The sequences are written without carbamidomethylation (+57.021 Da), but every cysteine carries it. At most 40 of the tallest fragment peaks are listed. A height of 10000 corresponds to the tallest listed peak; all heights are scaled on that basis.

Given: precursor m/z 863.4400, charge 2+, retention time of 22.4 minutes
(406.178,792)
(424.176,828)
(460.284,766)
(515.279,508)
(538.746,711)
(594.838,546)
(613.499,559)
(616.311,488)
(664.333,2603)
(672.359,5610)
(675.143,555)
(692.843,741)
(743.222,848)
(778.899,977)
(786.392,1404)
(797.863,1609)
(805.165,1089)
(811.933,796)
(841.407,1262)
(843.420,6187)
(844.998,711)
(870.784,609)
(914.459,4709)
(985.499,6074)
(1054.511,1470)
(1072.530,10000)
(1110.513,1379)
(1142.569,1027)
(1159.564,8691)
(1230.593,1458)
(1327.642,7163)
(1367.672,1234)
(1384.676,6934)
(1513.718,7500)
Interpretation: IVEGPASSAAGNPDEIAK
Chance of being right: 0.99
Matched intensity: 81%
Bond coverage: 12 of 17
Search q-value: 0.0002
Fragment annotation: 460.284 y4; 664.333 y14^2+; 672.359 y6; 692.843 y15^2+; 786.392 y7; 843.420 y8; 914.459 y9; 985.499 y10; 1054.511 b12; 1072.530 y11; 1159.564 y12; 1230.593 y13; 1327.642 y14; 1384.676 y15; 1513.718 y16

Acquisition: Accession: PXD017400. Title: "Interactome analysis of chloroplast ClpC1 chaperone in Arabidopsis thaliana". The sample analysed here came from Arabidopsis thaliana. Experimental condition: material: rosette leaf, StrepTactin affinity eluate. Protease: trypsin. Instrument | Q Exactive.